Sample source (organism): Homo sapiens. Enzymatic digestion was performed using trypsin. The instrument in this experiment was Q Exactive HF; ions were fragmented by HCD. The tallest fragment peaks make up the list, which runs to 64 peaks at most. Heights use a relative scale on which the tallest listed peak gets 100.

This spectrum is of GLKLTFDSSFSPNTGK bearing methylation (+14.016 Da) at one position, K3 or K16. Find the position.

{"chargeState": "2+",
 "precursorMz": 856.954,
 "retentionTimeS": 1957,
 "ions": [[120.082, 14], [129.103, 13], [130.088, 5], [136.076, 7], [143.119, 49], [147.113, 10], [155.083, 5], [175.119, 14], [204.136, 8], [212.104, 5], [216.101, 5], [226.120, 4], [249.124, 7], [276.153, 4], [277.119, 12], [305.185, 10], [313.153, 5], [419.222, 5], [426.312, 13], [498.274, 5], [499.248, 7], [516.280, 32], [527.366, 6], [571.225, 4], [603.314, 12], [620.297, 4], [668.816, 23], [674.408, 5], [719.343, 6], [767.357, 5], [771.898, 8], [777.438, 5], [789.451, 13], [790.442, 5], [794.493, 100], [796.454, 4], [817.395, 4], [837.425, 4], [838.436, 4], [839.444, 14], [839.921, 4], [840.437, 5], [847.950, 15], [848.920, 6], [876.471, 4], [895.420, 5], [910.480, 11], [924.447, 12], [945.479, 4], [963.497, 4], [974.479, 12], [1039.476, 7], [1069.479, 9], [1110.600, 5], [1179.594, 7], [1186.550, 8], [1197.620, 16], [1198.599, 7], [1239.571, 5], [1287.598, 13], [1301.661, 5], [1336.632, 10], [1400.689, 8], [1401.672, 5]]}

Putting the modification on K3 matches y5 at 516.280, b11 at 1197.620 and y12 at 1287.598; putting it on K16 does not. The site of modification is K3; the peptide is GLK(me)LTFDSSFSPNTGK.

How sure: probable, 90%
Interpreted peaks:
y1	147.113
y2	204.136
y3	305.185
y4	419.222
y5	516.280
y6	603.314
y8	837.425
y9	924.447
y10	1039.476
y11	1186.550
y12	1287.598
y13	1400.689
y14(2+)	771.898
b4	426.312
b5	527.366
b7	789.451
b8	876.471
b10	1110.600
b11	1197.620
y1-18	129.103
y1-17	130.088
y5-18	498.274
y5-17	499.248
b11-18	1179.594
a2	143.119
precursor-18(2+)	847.950
internal-PN	212.104
internal-NT	216.101
internal-TF	249.124
internal-PNT	313.153
immonium F	120.082